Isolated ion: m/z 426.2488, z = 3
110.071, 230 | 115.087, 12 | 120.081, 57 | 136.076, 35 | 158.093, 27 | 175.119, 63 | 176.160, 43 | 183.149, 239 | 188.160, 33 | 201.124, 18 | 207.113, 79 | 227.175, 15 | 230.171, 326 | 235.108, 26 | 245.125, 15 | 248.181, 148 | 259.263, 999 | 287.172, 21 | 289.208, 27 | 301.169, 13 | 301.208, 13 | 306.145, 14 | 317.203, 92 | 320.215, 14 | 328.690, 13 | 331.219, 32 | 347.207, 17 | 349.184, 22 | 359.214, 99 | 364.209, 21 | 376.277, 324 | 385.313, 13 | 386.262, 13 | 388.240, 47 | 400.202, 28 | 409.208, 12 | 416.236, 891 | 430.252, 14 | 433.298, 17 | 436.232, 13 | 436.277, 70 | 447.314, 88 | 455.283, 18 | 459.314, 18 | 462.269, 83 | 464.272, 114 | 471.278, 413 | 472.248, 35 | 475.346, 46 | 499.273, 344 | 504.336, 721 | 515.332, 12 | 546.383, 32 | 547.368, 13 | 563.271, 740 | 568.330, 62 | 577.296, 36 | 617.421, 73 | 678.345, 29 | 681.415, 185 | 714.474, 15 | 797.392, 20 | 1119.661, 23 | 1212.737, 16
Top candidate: [TMT6plex]-EGM[Oxidation]PIGAK[TMT6plex]
P(correct): 99%
Mods: a TMT 6/10/11-plex tag on the N-terminus, oxidation on M3 and a TMT 6/10/11-plex tag on K8
Mass error: -1.3 ppm
Share of listed intensity explained: 50%
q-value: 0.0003
From protein: Large ribosomal subunit protein uL5 (rplE, P12877)
Location: 81-88
Species: Bacillus subtilis
Observed mass: 1275.725 Da
Stretches of unproven order: none
Peak labels: intact tag at 230.171, a1 at 331.219, b1 at 359.214, y1 at 376.277, a2 at 388.240, b2 at 416.236, y2 at 447.314, b3-CH4SO at 499.273, y3 at 504.336, b3 at 563.271, y4 at 617.421, y5 at 714.474

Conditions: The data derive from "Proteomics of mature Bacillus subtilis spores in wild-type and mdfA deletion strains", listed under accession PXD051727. The sample under study is from Bacillus subtilis PY79. Sample conditions: strain: PY79; material: mature spores; extract: high pH reversed-phase peptide fraction; fraction: 4. Cleaved with trypsin. The mass spectrometer was Orbitrap Fusion.